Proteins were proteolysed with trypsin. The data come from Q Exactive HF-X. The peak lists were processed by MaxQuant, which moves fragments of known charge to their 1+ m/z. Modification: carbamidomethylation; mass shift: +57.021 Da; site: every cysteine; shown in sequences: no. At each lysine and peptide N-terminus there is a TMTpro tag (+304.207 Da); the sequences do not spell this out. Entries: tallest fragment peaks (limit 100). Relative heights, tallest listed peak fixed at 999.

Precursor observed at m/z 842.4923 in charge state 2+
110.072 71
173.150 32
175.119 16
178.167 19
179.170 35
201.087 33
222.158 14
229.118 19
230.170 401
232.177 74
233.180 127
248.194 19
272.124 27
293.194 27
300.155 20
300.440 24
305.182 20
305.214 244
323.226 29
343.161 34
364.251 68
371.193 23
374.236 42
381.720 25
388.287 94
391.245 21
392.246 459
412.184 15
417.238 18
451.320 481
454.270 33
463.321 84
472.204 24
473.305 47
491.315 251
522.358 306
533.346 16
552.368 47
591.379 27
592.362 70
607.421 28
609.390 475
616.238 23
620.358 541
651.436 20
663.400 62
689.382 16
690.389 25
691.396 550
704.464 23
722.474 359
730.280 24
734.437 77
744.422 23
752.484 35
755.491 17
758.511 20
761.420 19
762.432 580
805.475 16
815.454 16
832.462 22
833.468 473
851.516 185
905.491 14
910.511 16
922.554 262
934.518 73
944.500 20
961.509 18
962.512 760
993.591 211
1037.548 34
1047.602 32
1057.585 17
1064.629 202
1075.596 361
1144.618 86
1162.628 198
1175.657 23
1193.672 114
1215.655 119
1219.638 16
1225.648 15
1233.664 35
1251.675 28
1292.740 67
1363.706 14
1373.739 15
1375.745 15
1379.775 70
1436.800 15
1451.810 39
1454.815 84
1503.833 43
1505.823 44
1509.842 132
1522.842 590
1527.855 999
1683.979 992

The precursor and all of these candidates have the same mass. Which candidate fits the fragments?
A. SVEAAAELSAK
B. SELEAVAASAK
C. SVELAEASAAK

The peptide is SVEAAAELSAK (A). b and y ions matched to peaks: 20 for A, 8 for B and 10 for C.

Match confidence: 99%
Peak identities: 451.320 [y1], 522.358 [y2], 609.390 [y3], 722.474 [y4], 851.516 [y5], 922.554 [y6], 993.591 [y7], 1064.629 [y8], 1193.672 [y9], 1292.740 [y10], 392.246 [b1], 491.315 [b2], 620.358 [b3], 691.396 [b4], 762.432 [b5], 833.468 [b6], 962.512 [b7], 1075.596 [b8], 1162.628 [b9], 1233.664 [b10], 591.379 [y3-H2O], 704.464 [y4-H2O], 1047.602 [y8-NH3], 1175.657 [y9-H2O], 473.305 [b2-H2O], 744.422 [b5-H2O], 815.454 [b6-H2O], 944.500 [b7-H2O], 1057.585 [b8-H2O], 1144.618 [b9-H2O], 1215.655 [b10-H2O], 364.251 [a1], 463.321 [a2], 592.362 [a3], 663.400 [a4], 734.437 [a5], 805.475 [a6], 934.518 [a7], 1683.979 [prec], 201.087 [internal EA], 229.118 [internal VE], 272.124 [internal EAA], 300.155 [internal VEA], 343.161 [internal EAAA], 371.193 [internal VEAA], 305.214 [intact tag]